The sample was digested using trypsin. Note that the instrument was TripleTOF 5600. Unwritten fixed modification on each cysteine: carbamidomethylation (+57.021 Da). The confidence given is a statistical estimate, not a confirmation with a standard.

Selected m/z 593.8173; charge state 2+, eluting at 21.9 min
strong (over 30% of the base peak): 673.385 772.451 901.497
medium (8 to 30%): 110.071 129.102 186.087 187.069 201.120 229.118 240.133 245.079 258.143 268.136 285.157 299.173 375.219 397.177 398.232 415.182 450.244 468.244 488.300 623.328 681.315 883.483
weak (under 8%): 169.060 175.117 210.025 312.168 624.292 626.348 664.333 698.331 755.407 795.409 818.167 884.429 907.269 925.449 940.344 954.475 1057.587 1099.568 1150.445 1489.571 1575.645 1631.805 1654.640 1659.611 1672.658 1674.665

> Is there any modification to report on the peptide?
Nope.

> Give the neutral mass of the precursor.
Take the m/z, subtract 1.00728, multiply what remains by 2, and you get 1185.620 Da.

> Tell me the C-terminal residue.
It is lysine (K).

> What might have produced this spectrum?
EGVEVGQLVEK
Chance of being right: 0.99

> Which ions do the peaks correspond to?
129.102	y1-18
169.060	b2-18
186.087	int. GQ
187.069	b2
201.120	int. VE-28
229.118	int. VE
258.143	a3
285.157	int. VGQ
375.219	y3
397.177	b4-18
415.182	b4
488.300	y4
673.385	y6
681.315	b7-18
772.451	y7
883.483	y8-18
901.497	y8
1057.587	y10

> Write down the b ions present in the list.
b2 and b4.